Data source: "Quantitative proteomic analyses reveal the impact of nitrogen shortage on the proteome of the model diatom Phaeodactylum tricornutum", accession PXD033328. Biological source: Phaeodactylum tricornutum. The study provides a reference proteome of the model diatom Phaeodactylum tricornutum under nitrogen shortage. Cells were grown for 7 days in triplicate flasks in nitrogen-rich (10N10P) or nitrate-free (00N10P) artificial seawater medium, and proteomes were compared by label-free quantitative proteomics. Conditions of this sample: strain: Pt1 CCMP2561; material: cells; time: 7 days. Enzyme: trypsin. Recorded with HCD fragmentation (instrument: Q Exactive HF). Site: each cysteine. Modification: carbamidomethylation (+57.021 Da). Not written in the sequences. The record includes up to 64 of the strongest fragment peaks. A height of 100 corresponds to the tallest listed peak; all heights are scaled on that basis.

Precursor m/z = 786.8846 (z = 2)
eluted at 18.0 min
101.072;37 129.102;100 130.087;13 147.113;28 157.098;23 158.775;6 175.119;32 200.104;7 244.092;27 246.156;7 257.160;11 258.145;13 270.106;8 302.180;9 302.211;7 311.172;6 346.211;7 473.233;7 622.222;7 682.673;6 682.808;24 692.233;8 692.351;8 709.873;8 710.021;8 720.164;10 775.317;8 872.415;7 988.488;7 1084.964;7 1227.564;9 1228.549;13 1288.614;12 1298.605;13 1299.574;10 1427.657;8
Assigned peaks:
129.10  a2
101.07  Imm-Q
147.11  y1
244.09  int QD
157.10  b2
258.15  y2-NH3
130.09  y1-NH3
1298.61  b12
1288.61  y11
257.16  a3
1227.56  b11
346.21  y3
200.10  int AQ
Call: GVQDAEDRLNEAQK [90%]
PTMs: none; Chemical formula: C63H105N21O26; Error: +0.4 ppm; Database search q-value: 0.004; Precursor neutral mass: 1571.755 Da; Residues whose order the peaks leave open: G1-V2, D4-E11